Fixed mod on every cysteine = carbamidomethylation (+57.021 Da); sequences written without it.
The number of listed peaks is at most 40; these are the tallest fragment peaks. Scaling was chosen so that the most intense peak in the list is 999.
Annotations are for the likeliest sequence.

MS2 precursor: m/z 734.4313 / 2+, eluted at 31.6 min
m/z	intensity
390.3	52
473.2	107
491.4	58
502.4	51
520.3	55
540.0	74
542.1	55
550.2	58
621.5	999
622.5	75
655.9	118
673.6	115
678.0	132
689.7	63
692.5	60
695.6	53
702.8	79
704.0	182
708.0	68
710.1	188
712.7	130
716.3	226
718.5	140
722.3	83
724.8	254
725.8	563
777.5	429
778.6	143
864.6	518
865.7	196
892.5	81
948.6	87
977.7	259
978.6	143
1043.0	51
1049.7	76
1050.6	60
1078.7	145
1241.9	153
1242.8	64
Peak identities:
y6+: 777.5
y7+: 864.6
y8+: 977.7
y9+: 1078.7
y9++: 540.0
y10+: 1241.9
y10++: 621.5
y11++: 678.0
b3+: 390.3
b4+: 491.4
b4-H2O+: 473.2
precursor-H2O++: 725.8
y6+ 13C: 778.6
y7+ 13C: 865.7
y8+ 13C: 978.6
y10+ 13C: 1242.8
Sequences that fit:
- IIYTLSPTKIYR 0.99
Mods: none; Formula: C70H114N16O18; Intensity explained: 63%; Cleavages seen: 6 of 11; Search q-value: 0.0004; Precursor neutral mass: 1466.848 Da; Order not shown by the fragments: P7-R12

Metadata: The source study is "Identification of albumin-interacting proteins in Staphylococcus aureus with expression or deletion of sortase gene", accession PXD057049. The sample derives from Staphylococcus aureus. Recorded for this sample: genotype: srtA deletion; treatment: albumin bait; extract: albumin pull-down. The protease used was trypsin. Data were collected with CID fragmentation on LTQ Orbitrap Elite. Fragment masses are of low resolution, good to about 0.5 m/z.